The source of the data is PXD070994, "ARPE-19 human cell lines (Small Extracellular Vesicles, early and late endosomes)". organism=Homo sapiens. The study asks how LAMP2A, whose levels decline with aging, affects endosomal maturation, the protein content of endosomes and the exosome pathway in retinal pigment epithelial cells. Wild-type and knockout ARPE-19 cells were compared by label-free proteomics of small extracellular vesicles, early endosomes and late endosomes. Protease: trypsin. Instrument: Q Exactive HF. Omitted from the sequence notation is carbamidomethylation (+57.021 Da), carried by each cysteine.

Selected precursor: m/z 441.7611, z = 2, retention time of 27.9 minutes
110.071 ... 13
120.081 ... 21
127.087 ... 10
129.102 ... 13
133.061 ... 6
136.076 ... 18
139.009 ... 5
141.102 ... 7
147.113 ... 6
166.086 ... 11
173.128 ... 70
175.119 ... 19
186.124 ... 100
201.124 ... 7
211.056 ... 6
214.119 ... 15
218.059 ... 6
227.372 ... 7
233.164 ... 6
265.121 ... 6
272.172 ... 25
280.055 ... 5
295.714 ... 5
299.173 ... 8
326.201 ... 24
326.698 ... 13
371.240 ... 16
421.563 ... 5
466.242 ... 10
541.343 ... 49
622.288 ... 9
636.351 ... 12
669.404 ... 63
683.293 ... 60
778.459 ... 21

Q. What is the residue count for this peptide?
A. 8 residues long.

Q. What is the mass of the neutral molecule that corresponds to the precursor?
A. (m/z − 1.00728) × 2 = 881.508 Da.

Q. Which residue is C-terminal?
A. Arginine, i.e. R.

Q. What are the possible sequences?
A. NVQGIVPR, 0.99

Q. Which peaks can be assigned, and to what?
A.
y1	175.119
y2	272.172
y3	371.240
y5	541.343
y6	669.404
b2	214.119
a2	186.124
internal QGI	299.173

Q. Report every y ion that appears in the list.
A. y1, y2, y3, y5 and y6.

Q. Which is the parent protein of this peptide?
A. Phosphatidylcholine:ceramide cholinephosphotransferase 1 (SGMS1, Q86VZ5), residues 380 to 387.

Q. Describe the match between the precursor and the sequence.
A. Against the calculated m/z of 441.7614, the error is -0.7 ppm.

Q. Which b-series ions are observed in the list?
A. b2.